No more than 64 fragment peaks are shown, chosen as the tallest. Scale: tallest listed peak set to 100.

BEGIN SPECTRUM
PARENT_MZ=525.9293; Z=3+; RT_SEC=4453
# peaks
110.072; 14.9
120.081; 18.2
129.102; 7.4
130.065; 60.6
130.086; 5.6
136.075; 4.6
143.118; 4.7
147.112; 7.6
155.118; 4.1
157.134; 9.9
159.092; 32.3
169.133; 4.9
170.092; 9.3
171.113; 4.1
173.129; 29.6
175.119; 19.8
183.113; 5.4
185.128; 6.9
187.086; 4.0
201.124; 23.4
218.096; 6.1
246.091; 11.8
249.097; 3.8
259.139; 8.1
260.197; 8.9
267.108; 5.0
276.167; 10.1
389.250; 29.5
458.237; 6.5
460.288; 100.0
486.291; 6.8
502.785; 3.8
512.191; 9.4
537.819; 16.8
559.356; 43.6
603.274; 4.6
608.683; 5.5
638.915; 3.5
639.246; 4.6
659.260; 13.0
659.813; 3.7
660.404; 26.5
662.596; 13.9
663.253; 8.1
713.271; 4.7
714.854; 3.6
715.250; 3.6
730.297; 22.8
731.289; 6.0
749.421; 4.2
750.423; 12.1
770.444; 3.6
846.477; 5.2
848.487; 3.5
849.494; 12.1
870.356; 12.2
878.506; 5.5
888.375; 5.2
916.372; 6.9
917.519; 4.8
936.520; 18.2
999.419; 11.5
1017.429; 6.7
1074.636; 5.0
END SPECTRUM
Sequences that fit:
- NMEHFAWTVALTR: near certain, 99%
PTMs: none
Formula: C71H106N20O19S
Precursor mass error: -0.2 ppm
Bonds covered: 10 of 12
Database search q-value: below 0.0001
From protein: Vitamin B12-dependent ribonucleotide reductase (Pden_0951, A1B0L8)
Residues: 632-644
Species: Paracoccus denitrificans
Order taken from the database: N1-M2, E3-H4
Fragment annotation: 175.119 y1 | 276.167 y2 | 389.250 y3 | 460.288 y4 | 559.356 y5 | 660.404 y6 | 846.477 y7 | 917.519 y8 | 246.091 b2 | 512.191 b4 | 659.260 b5 | 730.297 b6 | 916.372 b7 | 1017.429 b8 | 259.139 y2-NH3 | 713.271 b6-NH3 | 999.419 b8-H2O | 218.096 a2 | 888.375 a7 | 143.118 internal-VA-CO | 157.134 internal-AL-CO | 171.113 internal-VA | 173.129 internal-TV-CO | 183.113 internal-TV-H2O | 185.128 internal-AL | 201.124 internal-TV | 249.097 internal-EH-H2O | 267.108 internal-EH | 458.237 internal-AWTV | 110.072 immonium H | 120.081 immonium F | 159.092 immonium W

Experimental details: Source species: Paracoccus denitrificans SD1. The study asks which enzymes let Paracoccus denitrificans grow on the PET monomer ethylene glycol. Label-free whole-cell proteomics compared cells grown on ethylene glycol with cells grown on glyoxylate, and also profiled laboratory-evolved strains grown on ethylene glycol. Sample conditions: material: cells. For digestion, trypsin was used. These are HCD spectra acquired on Orbitrap Exploris 480.